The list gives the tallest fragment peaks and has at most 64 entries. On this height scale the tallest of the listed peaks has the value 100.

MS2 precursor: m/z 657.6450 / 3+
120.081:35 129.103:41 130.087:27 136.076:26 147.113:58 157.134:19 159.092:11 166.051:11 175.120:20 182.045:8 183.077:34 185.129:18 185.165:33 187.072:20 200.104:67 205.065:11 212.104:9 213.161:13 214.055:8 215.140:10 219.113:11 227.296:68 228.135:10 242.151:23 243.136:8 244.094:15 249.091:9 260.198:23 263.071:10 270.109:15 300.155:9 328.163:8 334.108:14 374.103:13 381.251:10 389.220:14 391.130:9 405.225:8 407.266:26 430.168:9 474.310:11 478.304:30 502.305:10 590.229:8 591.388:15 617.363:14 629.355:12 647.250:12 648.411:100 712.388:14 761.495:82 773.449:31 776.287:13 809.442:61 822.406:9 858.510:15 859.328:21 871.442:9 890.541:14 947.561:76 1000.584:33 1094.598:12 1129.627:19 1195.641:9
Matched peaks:
  147.113 y1
  260.198 y2
  407.266 y3
  478.304 y4
  591.388 y5
  648.411 y6
  761.495 y7
  381.251 y7^2
  890.541 y8
  947.561 y9
  1094.598 y10
  1195.641 y11
  200.104 b2
  328.163 b3
  590.229 b5
  647.250 b6
  776.287 b7
  129.103 y1-H2O
  130.087 y1-NH3
  183.077 b2-NH3
  859.328 b8-H2O
  157.134 int LA-CO
  185.129 int LA
  187.072 int GE
  205.065 int M(+15.99)G
  215.140 int EL-CO
  219.113 int AF
  242.151 int GLA
  243.136 int EL
  244.094 int QD
  249.091 int TM(+15.99)
  263.071 int DM(+15.99)
  300.155 int GEL
  334.108 int M(+15.99)GE
  389.220 int GLAF
  391.130 int QDM(+15.99)
  120.081 immonium F
Best candidate: AQQDM(+15.99)GETM(+15.99)GELGLAFIK
Posterior probability: 99%
Modified residues: oxidation on M5 and oxidation on M9
Bond coverage: 15 of 17
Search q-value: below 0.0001
Measured neutral mass: 1969.913 Da
Order not shown by the fragments: A1-Q2, D4-M5

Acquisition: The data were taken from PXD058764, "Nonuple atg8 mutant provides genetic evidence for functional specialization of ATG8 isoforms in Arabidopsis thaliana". In terms of species, the sample is from Arabidopsis thaliana. Proteins were cut into peptides with trypsin. Setup: Orbitrap Exploris 480, HCD.